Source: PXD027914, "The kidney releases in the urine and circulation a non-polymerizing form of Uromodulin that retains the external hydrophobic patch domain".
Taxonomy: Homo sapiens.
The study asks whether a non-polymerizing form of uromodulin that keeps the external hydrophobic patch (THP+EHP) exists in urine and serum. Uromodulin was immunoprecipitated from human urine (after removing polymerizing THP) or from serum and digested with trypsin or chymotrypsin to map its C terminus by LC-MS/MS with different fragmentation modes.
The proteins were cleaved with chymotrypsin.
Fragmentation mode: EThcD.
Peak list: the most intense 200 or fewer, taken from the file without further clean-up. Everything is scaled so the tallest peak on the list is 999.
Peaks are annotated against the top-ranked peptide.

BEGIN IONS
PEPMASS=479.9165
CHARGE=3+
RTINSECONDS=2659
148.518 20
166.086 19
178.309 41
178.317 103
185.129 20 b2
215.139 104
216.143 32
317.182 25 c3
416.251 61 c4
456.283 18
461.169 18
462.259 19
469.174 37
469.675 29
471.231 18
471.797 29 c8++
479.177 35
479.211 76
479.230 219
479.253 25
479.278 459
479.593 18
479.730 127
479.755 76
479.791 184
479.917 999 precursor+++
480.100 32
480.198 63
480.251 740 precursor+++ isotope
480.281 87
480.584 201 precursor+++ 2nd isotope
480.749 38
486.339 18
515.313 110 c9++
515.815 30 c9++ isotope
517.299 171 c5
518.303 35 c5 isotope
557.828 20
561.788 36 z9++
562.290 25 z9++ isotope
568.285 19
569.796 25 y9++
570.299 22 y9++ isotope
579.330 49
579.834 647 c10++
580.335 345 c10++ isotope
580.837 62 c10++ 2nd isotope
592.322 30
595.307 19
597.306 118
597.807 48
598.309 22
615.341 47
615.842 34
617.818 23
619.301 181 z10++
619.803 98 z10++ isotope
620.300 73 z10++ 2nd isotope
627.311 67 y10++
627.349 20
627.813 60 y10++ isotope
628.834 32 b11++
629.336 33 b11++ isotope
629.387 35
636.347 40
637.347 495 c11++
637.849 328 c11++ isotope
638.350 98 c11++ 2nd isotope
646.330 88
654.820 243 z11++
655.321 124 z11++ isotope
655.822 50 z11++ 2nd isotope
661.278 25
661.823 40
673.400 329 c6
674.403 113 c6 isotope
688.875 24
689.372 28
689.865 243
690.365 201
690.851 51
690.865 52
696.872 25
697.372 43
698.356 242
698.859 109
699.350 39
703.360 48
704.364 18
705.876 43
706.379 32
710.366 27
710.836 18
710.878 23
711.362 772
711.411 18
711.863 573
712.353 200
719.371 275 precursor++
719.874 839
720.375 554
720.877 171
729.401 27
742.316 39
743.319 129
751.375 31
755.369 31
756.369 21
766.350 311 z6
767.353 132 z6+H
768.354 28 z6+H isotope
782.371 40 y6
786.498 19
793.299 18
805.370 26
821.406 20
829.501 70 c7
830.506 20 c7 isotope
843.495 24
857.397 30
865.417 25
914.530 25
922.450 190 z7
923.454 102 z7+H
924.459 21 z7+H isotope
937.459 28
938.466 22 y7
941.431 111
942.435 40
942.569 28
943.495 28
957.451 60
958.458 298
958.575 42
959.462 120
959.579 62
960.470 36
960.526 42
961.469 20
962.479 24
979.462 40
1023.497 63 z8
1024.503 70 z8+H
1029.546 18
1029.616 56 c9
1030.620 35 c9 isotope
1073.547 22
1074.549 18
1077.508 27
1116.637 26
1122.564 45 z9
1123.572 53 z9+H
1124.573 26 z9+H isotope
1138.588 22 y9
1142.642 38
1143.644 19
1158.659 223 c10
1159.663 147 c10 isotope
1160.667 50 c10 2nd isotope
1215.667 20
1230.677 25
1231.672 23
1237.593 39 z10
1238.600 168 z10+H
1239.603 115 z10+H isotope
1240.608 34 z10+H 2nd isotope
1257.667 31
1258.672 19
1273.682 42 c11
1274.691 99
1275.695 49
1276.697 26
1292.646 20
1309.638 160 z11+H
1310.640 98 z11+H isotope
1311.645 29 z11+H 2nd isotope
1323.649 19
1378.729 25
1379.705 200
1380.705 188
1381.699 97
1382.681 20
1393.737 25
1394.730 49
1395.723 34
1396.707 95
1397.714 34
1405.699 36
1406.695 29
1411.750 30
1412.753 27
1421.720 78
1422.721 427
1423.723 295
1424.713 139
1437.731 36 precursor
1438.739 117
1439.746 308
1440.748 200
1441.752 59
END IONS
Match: LADVTRRLSEDY (prob. 99%)
Modifications: none
Elemental formula: C61H100N18O22
Calculated mass: 1436.7260 Da
Share of listed intensity explained: 43%
Bond coverage: 11 of 11
From protein: Peroxiredoxin-2 (PRDX2, P32119)
Protein's organism: Homo sapiens
Measured neutral mass: 1436.728 Da
Stretches of unproven order: none